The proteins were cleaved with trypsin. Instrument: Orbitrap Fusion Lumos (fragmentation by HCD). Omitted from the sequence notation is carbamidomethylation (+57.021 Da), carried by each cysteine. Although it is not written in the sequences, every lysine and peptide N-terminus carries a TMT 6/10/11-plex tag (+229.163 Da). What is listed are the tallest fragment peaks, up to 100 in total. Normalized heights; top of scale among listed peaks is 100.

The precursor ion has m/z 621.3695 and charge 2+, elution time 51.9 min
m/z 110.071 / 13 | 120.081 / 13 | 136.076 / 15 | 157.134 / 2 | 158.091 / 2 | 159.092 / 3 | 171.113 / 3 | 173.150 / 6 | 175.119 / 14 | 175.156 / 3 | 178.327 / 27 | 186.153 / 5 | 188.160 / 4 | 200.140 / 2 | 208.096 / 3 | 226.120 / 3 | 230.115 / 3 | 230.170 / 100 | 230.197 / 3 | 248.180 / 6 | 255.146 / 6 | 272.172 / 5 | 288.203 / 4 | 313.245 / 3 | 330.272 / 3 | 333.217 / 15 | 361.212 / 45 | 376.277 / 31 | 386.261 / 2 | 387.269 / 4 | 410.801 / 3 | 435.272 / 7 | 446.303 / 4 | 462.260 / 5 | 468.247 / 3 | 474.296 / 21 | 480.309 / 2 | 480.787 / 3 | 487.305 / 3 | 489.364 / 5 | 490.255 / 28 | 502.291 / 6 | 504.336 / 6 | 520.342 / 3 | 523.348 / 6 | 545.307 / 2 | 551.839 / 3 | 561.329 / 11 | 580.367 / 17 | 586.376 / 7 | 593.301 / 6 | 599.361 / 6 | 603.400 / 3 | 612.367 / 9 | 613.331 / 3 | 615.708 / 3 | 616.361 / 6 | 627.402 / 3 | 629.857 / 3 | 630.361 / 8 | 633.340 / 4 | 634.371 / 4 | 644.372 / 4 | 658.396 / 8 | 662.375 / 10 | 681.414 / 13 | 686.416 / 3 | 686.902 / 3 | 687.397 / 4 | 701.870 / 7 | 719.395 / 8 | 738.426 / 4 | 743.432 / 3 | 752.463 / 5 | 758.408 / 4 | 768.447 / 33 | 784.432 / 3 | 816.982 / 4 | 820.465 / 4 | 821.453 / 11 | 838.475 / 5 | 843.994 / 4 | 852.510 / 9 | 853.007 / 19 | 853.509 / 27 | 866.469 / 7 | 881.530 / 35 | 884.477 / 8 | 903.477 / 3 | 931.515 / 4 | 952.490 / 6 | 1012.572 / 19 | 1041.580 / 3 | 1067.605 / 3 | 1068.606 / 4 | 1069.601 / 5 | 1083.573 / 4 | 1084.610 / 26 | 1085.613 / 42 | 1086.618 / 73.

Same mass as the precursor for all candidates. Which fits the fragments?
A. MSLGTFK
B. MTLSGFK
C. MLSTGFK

C, namely MLSTGFK. Series b and y, matched ions: 8 for A, 9 for B and 12 for C.

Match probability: 99%
Marked peaks:
mz,ion
376.28,y1 +K
523.35,y2 +F
580.37,y3 +G
681.41,y4 +T
768.45,y5 +S
881.53,y6 +L
361.21,b1 +M
474.30,b2 +L
561.33,b3 +S
662.38,b4 +T
719.40,b5 +G
866.47,b6 +F
333.22,a1
446.30,a2
838.48,a6
612.37,p-H2O²⁺
120.08,imm. F
230.17,tag ion